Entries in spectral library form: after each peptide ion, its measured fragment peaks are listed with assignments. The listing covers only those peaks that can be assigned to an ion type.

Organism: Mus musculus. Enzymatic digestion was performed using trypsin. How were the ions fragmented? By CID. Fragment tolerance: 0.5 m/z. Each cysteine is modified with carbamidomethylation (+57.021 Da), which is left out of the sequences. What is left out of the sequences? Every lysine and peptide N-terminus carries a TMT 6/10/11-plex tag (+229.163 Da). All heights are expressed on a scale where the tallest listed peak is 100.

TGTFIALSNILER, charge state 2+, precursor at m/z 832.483
489.3;13.3 (b3)
636.3;26.9 (b4)
721.3;8.6 (a5)
731.3;21.6 (y6 or b5-H2O)
749.3;33.6 (b5)
820.4;46.9 (b6)
823.5;100.0 (parent-H2O(2+))
844.4;18.4 (y7)
915.4;36.8 (y8)
933.3;21.0 (b7)
1020.5;9.9 (b8)
1028.6;27.2 (y9)
1134.5;11.0 (b9)
1175.8;21.2 (y10)
1247.7;16.3 (b10)
1333.6;22.0 (y12)
1360.8;9.9 (b11)
1489.7;27.0 (b12)
Conf.: 0.99

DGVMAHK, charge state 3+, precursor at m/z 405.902
257.1;100.0 (y2(2+))
292.6;25.6 (y3(2+))
316.7;3.4 (b4(2+))
345.1;6.1 (b1)
358.3;13.4 (y4(2+))
376.2;81.4 (y1)
377.3;7.0 (y1 iso1)
400.0;49.2 (parent-H2O(3+))
420.7;25.5 (b6(2+))
436.1;7.6 (y6(2+))
501.2;40.5 (b3)
502.2;5.6 (b3 iso1)
513.2;44.5 (y2)
514.1;7.9 (y2 iso1)
584.2;13.1 (y3)
585.2;5.1 (y3 iso1)
632.2;47.1 (b4)
633.2;5.0 (b4 iso1)
703.2;65.8 (b5)
704.2;7.3 (b5 iso1)
Conf.: 0.99